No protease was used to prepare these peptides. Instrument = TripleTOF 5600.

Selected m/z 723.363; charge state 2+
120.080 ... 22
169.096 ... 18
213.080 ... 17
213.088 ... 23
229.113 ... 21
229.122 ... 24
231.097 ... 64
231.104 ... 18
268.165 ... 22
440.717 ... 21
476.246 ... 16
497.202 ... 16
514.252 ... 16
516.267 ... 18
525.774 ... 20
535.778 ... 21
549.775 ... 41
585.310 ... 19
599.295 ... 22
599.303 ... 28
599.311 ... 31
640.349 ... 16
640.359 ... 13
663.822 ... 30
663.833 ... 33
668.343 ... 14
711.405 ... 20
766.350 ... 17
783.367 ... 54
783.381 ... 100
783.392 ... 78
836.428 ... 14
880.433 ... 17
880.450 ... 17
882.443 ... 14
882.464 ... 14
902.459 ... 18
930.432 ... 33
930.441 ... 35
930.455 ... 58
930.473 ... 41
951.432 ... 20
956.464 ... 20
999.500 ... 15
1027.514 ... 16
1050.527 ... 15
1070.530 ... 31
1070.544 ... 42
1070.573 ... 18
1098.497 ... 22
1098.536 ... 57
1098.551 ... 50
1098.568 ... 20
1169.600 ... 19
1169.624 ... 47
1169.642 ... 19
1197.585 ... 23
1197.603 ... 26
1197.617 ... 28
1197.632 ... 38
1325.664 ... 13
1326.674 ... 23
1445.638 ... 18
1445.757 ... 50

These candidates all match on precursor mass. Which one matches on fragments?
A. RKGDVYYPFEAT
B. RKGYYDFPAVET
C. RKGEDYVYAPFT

RKGYYDFPAVET, candidate B. The number of matched b and y ions is 3 for A, 12 for B and 2 for C.

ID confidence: very strong
Ions assigned:
783.381 b6
231.097 y2-H2O
1098.536 b9
1070.544 a9
549.775 b9(2+)
930.441 b7
663.822 b11(2+)
599.303 b10(2+)
1197.603 b10
1326.674 b11
268.165 internal-PAV
120.080 immonium F
1169.600 a10
516.267 y5
902.459 a7
766.350 b6-NH3
1027.514 b8
514.252 b8(2+)
999.500 a8
668.343 b5
640.359 a5